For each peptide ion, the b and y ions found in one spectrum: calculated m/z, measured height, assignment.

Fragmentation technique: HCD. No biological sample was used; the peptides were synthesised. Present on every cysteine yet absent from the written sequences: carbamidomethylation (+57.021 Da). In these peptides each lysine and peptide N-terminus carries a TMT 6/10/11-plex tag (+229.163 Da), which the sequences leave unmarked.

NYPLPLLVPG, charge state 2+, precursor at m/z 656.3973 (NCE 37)
```text
173.092	59 y2
272.160	2 y3
344.213	7 b1
507.276	28 b2
604.329	6 b3
717.413	100 b4
814.466	3 b5
927.550	65 b6
1040.634	30 b7
1139.703	7 b8
```

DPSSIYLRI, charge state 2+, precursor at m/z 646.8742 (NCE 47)
```text
132.102	2 y1
288.203	15 y2
345.197	100 b1
401.287	4 y3
442.250	3 b2
529.282	11 b3
564.350	6 y4
581.327	2 b8^2
616.314	60 b4
677.434	2 y5
729.398	27 b5
764.466	2 y6
851.499	3 y7
892.461	8 b6
948.551	30 y8
1005.545	2 b7
```

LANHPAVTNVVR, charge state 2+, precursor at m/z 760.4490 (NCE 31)
```text
175.119	54 y1
343.254	44 b1
344.211	8 y6^2
414.291	29 b2
466.779	9 b7^2
496.785	5 y9^2
517.303	6 b8^2
528.334	49 b3
574.325	17 b9^2
588.346	9 y5
623.859	32 b10^2
665.393	67 b4
673.393	13 b11^2
687.415	6 y6
758.452	5 y7
855.505	100 y8
992.564	31 y9
1106.607	23 y10
1177.644	29 y11
1345.779	10 b11
```